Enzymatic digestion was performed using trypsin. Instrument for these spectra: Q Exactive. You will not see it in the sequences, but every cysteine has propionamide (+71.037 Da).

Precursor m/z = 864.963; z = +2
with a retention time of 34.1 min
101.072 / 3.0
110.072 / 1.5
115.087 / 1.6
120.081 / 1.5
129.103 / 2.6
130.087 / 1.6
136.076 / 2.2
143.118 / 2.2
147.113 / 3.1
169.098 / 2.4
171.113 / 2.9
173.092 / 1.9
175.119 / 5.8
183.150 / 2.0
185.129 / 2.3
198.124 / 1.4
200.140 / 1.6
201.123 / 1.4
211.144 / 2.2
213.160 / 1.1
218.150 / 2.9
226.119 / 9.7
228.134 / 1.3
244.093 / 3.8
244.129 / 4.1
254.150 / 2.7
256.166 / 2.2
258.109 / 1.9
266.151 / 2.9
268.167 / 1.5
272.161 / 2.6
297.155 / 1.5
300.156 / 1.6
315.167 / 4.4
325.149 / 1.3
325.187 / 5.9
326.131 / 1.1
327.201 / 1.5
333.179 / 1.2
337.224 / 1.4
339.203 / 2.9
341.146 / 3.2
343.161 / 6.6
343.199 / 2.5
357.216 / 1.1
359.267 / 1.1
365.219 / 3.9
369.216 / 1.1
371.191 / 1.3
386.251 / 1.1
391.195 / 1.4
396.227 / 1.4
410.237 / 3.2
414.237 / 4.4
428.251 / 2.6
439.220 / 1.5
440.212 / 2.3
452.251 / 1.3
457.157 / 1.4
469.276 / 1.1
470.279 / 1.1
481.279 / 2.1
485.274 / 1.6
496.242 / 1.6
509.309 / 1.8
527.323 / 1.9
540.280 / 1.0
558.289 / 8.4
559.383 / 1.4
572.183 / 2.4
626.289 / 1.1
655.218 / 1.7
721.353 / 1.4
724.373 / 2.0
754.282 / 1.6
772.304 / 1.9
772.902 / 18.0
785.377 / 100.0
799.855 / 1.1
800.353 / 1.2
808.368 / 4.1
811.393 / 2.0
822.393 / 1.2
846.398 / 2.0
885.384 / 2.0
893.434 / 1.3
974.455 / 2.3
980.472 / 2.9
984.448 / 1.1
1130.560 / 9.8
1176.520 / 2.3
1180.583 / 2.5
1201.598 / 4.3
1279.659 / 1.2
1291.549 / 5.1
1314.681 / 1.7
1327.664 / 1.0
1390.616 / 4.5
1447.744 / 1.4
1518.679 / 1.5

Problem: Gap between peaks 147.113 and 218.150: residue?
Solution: With a residue mass of 71.037, alanine (A) matches the gap of 71.037.

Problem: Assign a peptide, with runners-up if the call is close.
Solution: IAPPAVSISATYPGADAK - almost certain

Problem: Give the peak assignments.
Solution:
- 129.103: y1-H2O+
- 130.087: y1-NH3+
- 136.076: immonium Y
- 147.113: y1+
- 185.129: b2+
- 200.140: y2-H2O+
- 201.123: y2-NH3+
- 218.150: y2+
- 315.167: y3-H2O+
- 333.179: y3+
- 540.280: y6-H2O+
- 558.289: y6+
- 721.353: y7+
- 724.373: y15++
- 772.902: y16++
- 822.393: y8+
- 893.434: y9+
- 980.472: y10+
- 1180.583: y12+
- 1279.659: y13+
- 1447.744: y15+

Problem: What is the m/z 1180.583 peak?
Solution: m/z 1180.583 is due to y12+, that is, the last 12 residues (SISATYPGADAK), charge 1+.

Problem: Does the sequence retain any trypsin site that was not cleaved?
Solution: It has none.

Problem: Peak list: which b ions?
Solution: b2.

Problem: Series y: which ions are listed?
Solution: y1, y2, y3, y6, y7, y8, y9, y10, y12, y13, y15 and y16.